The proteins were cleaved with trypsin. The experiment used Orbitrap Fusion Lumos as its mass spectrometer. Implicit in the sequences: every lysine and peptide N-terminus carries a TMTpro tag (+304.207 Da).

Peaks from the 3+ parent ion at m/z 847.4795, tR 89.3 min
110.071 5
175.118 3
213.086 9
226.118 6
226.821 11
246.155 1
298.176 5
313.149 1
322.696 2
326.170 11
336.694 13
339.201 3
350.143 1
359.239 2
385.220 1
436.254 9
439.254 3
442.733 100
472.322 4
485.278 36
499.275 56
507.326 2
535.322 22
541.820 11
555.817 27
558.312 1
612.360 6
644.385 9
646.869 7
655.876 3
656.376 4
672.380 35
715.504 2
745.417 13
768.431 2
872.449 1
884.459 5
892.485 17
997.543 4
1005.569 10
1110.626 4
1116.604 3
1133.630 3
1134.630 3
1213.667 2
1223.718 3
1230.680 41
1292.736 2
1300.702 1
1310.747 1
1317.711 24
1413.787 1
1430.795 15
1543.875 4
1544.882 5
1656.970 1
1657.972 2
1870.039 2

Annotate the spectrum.
* 175.12 = y1 +R
* 246.16 = y2 +A
* 359.24 = y3 +L
* 472.32 = y4 +I
* 745.42 = y7 +GSE
* 892.49 = y8 +F
* 1005.57 = y9 +L
* 1133.63 = y10 +Q
* 1230.68 = y11 +P
* 1317.71 = y12 +S
* 1430.80 = y13 +L
* 1543.88 = y14 +I
* 1656.97 = y15 +I
* 436.25 = b1 +M
* 535.32 = b2 +V
* 672.38 = b3 +H
* 336.69 = b3++
* 385.22 = b4++ +P
* 884.46 = b5 +D
* 442.73 = b5++
* 997.54 = b6 +I
* 499.28 = b6++
* 1110.63 = b7 +I
* 555.82 = b7++
* 1223.72 = b8 +L
* 612.36 = b8++
* 1310.75 = b9 +S
* 655.88 = b9++
* 768.43 = b11++ +PQ
* 1116.60 = y10-NH3
* 558.31 = y10-H2O++
* 1292.74 = b9-H2O
* 646.87 = b9-H2O++
* 507.33 = a2
* 644.39 = a3
* 213.09 = internal PD
* 226.12 = internal PQ
* 298.18 = internal LSP
* 313.15 = internal SPQ
* 326.17 = internal PDI
* 339.20 = internal PQL
* 350.14 = internal HPD
* 439.25 = internal PDII
* 110.07 = H immonium
* 656.38 = b9++ isotope
* 1134.63 = y10 isotope
* 1544.88 = y14 isotope
* 1657.97 = y15 isotope

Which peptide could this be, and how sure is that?
1. MVHPDIILSPQLFGSEILAR (confidence 99%)

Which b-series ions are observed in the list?
b1, b2, b3, b4, b5, b6, b7, b8, b9 and b11.

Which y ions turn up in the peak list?
y1, y2, y3, y4, y7, y8, y9, y10, y11, y12, y13, y14 and y15.